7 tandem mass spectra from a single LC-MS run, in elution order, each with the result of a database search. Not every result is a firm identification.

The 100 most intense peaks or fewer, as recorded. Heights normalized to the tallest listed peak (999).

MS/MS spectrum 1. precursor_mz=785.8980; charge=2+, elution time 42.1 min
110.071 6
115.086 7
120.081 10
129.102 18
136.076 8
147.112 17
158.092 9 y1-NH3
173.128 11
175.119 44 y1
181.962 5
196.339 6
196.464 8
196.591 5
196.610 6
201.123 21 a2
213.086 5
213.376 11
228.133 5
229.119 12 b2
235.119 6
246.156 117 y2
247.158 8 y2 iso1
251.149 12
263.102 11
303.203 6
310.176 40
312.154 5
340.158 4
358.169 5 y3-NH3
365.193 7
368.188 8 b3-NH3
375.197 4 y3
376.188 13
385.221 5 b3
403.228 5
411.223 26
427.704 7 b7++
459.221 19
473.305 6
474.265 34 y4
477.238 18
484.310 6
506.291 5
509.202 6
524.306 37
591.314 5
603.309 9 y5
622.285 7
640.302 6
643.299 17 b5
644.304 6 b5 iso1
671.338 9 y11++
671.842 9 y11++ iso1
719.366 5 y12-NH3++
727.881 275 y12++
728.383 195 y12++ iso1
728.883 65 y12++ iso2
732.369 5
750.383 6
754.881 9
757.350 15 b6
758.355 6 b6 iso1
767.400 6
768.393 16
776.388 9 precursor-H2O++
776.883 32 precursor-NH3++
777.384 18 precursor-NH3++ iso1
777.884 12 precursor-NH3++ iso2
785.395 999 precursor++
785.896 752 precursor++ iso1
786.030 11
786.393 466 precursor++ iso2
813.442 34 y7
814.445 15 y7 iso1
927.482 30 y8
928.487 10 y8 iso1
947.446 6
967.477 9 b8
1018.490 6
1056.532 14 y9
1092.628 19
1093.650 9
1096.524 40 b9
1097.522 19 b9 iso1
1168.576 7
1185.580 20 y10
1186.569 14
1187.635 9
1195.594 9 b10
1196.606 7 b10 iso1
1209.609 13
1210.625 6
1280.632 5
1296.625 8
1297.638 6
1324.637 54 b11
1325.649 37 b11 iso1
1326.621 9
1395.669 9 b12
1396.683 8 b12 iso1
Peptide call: DLREENPIEVEAR at M+1, near certain

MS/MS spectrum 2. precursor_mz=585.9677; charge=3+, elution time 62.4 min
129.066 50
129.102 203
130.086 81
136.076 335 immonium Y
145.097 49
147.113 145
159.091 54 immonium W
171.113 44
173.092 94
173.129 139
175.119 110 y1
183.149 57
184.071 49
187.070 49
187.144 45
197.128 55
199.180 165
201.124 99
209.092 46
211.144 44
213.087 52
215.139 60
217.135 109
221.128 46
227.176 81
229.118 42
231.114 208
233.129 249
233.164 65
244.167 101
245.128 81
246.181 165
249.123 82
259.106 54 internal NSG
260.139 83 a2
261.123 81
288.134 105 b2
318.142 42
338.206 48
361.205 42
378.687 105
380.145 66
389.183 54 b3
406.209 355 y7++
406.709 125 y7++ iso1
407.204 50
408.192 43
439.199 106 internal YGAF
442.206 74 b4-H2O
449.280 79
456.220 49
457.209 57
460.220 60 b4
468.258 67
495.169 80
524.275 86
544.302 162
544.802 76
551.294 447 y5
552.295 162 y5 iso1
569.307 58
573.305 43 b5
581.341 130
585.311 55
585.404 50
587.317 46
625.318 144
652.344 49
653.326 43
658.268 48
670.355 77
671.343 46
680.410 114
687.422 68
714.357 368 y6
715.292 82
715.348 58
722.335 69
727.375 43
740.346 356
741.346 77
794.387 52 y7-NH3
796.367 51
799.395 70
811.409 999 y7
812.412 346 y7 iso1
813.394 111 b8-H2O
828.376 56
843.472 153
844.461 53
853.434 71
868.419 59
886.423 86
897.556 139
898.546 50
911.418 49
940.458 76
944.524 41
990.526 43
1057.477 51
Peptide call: TWTAINSGIPYGAFTR at M+1, near certain

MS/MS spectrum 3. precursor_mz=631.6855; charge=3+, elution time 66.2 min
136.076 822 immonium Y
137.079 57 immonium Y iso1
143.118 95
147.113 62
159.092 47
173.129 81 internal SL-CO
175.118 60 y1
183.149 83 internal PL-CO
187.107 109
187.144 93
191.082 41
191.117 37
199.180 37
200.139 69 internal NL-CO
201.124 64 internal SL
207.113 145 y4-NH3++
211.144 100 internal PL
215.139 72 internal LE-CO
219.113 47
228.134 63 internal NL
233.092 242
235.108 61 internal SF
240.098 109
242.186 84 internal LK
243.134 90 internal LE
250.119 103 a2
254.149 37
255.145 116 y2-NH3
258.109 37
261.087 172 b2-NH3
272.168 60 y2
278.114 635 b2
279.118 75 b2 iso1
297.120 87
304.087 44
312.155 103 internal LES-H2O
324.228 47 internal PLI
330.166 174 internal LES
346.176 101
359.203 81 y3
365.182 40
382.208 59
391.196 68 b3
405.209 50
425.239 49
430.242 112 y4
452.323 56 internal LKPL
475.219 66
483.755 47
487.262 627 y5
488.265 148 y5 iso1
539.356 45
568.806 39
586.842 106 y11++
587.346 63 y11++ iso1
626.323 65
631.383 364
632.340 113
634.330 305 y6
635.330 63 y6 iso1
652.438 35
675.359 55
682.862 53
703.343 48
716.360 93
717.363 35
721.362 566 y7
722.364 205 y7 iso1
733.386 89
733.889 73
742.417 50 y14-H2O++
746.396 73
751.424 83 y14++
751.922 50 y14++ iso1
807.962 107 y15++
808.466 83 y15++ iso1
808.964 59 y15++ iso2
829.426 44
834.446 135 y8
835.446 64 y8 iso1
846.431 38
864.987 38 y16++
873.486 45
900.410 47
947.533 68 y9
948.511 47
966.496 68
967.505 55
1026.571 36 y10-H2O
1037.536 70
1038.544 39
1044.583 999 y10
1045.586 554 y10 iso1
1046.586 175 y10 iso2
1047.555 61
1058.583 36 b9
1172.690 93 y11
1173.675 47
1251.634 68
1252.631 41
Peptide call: YNLESLKPLISFGASPR at M+1, near certain

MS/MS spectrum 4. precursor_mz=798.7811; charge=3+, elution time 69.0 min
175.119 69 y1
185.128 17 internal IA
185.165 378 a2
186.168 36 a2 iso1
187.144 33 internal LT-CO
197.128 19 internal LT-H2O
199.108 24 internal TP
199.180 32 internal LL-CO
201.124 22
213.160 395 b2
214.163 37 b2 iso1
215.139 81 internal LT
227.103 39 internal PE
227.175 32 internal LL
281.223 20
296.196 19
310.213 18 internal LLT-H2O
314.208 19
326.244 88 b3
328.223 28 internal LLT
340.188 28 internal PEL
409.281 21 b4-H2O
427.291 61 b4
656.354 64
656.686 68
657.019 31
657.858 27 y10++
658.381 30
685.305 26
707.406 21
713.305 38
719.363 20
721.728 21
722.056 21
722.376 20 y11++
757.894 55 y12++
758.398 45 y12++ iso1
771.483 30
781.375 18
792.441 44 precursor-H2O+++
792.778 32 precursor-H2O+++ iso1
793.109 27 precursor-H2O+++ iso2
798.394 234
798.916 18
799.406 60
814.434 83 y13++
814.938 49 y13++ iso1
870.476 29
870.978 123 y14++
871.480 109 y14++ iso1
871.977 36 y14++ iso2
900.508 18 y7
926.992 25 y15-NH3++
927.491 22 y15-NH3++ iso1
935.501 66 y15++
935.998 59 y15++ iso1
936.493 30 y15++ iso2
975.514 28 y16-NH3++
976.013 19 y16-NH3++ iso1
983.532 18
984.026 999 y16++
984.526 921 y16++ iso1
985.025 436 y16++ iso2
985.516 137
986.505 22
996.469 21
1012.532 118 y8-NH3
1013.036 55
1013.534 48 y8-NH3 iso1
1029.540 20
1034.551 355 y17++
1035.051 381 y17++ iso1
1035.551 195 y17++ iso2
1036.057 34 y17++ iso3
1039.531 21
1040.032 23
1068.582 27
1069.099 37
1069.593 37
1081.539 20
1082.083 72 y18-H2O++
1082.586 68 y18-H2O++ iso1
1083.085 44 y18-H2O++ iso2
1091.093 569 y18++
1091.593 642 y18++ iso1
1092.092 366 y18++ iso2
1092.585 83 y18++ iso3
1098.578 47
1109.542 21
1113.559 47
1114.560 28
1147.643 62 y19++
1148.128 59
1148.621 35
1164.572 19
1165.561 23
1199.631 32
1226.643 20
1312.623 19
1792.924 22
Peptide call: VLLTPELIAEREEEIQILER at M+1, near certain

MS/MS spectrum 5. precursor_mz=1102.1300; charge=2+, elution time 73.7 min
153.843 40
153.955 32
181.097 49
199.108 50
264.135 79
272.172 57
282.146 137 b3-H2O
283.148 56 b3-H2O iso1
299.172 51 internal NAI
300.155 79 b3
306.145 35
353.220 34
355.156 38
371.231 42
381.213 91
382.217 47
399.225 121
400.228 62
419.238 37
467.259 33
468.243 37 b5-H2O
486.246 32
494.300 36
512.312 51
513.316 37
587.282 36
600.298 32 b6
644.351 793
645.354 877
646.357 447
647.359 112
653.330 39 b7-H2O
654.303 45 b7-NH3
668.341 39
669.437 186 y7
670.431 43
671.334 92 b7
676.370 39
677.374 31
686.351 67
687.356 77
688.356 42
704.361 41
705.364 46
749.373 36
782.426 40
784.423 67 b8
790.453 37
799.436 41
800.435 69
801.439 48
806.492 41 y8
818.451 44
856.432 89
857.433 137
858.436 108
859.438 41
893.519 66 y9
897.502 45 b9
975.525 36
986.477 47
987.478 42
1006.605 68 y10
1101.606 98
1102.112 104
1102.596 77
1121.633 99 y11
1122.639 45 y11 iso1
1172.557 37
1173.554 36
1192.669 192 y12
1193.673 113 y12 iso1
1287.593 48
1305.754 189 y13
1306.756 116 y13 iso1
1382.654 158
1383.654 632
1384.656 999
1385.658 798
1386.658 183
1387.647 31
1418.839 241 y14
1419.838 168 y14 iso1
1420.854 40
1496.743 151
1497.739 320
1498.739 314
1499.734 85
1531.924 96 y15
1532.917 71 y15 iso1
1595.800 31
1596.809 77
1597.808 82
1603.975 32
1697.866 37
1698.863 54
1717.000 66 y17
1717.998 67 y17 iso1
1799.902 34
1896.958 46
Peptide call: IADSVNAILLADISHPAGLIAK at M+1, likely; IADSVNALLLADISHPAGLIAK at M+1, long shot
I/L variants: identical fragment masses.

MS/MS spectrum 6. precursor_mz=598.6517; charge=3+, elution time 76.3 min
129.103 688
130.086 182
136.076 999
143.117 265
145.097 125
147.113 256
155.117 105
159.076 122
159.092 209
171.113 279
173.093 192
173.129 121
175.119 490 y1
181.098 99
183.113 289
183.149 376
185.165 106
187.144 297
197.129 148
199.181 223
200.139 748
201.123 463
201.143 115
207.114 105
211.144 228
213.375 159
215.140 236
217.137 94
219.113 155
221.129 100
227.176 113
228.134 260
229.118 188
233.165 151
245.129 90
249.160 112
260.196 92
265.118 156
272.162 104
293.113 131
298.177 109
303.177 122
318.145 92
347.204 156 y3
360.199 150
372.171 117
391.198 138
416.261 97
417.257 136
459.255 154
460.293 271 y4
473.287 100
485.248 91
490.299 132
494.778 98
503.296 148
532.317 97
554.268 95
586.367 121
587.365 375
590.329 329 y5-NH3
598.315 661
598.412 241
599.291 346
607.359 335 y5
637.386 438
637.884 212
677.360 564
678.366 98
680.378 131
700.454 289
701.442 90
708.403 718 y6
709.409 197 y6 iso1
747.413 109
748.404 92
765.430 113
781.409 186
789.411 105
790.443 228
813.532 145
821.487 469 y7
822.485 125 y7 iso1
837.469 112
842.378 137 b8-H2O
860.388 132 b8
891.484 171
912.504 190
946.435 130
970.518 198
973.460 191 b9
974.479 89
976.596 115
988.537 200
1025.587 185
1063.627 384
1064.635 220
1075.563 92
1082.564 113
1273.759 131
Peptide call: KTPGMEN(+0.98)TIITFLTAR, likely

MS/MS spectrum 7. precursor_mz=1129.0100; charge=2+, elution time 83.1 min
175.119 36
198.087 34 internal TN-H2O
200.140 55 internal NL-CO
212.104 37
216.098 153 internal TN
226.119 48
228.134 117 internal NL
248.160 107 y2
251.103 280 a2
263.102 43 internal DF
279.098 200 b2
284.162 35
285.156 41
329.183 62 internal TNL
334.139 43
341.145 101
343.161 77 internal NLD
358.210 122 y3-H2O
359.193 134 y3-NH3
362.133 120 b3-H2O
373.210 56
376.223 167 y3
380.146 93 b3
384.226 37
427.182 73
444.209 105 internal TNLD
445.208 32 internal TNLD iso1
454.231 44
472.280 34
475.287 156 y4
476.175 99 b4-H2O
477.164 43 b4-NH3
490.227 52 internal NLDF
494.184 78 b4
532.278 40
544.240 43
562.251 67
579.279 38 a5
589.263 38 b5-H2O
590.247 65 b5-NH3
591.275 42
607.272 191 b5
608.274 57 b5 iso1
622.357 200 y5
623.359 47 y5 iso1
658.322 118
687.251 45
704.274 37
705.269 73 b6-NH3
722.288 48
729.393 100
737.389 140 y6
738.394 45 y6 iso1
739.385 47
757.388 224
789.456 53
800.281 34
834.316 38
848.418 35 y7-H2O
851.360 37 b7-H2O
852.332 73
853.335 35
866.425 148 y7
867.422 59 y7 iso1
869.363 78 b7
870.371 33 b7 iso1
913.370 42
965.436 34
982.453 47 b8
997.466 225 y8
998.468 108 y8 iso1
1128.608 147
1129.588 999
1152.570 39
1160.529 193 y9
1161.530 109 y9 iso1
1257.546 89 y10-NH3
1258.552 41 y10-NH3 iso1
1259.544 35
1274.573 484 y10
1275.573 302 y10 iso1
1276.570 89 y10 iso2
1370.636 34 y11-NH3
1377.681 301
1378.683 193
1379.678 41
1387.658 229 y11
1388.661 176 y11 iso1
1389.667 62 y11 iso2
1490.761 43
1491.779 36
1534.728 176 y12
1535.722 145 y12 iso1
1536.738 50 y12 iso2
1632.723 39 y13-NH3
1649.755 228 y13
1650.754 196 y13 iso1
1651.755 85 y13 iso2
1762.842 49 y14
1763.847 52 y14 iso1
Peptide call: DYTNLDFINYMEDFVQTK at M+1, near certain

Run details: The analysed material came from Maribacter sp. MAR_2009_72. Protein digestion was performed with trypsin. How were the spectra acquired? On Q Exactive HF, using HCD.